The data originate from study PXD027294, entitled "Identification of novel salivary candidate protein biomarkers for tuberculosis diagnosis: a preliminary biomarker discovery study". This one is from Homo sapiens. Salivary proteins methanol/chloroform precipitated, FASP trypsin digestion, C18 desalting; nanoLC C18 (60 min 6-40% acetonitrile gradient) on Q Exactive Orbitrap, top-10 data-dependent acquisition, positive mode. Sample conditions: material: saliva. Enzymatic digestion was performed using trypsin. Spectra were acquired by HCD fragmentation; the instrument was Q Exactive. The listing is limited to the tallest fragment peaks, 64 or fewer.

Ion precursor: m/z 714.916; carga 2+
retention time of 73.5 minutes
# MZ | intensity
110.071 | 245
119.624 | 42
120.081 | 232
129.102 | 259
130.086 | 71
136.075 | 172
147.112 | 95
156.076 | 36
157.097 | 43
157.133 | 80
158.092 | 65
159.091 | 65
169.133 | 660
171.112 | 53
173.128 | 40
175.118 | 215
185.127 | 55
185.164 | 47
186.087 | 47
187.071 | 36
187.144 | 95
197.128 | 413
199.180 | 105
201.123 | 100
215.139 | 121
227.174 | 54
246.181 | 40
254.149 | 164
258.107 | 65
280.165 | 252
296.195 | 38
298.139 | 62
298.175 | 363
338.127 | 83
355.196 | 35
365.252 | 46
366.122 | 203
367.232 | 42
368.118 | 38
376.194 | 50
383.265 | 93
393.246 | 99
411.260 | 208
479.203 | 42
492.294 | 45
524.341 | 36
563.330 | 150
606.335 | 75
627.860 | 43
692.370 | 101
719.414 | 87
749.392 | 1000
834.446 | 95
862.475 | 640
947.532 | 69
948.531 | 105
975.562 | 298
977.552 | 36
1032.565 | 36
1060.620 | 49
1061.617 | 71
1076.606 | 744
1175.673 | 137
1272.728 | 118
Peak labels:
175.118: y1 +R
492.294: y4 +VFA
563.330: y5 +A
692.370: y6 +E
749.392: y7 +G
862.475: y8 +I
975.562: y9 +L
1076.606: y10 +T
1175.673: y11 +V
1272.728: y12 +P
157.097: b2 +GV
254.149: b3 +P
158.092: y1-NH3
376.194: y3-NH3
627.860: y12-H2O++
129.102: a2
169.133: internal VP-CO
171.112: internal IG
173.128: internal VT-CO
187.071: internal GE
187.144: internal TL-CO
197.128: internal VP
199.180: internal LI-CO
201.123: internal VT
215.139: internal TL
227.174: internal LI
258.107: internal GEA
280.165: internal PVT-H2O
296.195: internal VPV
298.175: internal PVT
411.260: internal PVTL
524.341: internal PVTLI
120.081: imm F
Peptide call: GVPVTLIGEAVFAR
Assignment confidence: 0.99
Runners-up: nothing close
Intensity explained: 75% | Bonds covered: 10 of 13 | Source protein: 6-phosphogluconate dehydrogenase, decarboxylating (PGD, P52209) | Location: 275-288 | Taxon: Homo sapiens | Measured neutral mass: 1427.817 Da | Termini: one end was not made by the enzyme | Order not fixed by the main ion series: G1-V2, V11-A13